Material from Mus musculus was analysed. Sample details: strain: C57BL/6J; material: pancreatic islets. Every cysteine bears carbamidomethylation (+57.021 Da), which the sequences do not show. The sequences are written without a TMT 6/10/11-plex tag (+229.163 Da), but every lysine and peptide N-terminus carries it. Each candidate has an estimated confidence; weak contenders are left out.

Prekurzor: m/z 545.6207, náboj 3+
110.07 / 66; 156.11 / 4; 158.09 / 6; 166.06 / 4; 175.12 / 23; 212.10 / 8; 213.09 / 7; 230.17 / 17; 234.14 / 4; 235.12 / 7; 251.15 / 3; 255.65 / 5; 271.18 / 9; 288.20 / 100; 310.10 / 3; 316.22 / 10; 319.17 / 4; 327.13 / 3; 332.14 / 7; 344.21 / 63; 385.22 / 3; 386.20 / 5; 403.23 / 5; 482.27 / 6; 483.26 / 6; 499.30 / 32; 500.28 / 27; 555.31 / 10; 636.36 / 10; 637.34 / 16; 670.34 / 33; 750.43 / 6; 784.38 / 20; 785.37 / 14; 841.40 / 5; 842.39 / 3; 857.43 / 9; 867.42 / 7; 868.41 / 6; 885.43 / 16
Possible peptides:
* NPNN[+0.9840]NTIHPN[+0.9840]LR	strong
* NPNNN[+0.9840]TIHPN[+0.9840]LR	very weak
Mods: deamidation on N4 and deamidation on N10
Formula: C66[13C]4H112N21[15N]O23
Monoisotopic mass: 1633.8375 Da
Share of listed intensity explained: 84%
Bonds covered: 10 of 11
Source protein: Aminopeptidase N (Anpep, P97449)
Order not shown by the fragments: P2-N3
Peaks accounted for, assuming the first: y1 (175.12), y2 (288.20), y3 (403.23), y4 (500.28), y5 (637.34), y5++ (319.17), y6 (750.43), b1 (344.21), b3 (555.31), b4 (670.34), b5 (784.38), b6 (885.43), y1-NH3 (158.09), y2-NH3 (271.18), y3-H2O (385.22), y3-NH3 (386.20), y4-H2O (482.27), b6-H2O (867.42), b6-NH3 (868.41), a1 (316.22), a6 (857.43), internal-PN (212.10), internal-PN[+0.9840] (213.09), internal-HP (235.12), internal-IH (251.15), internal-PNN[+0.9840] (327.13), Imm-H (110.07), whole tag (230.17)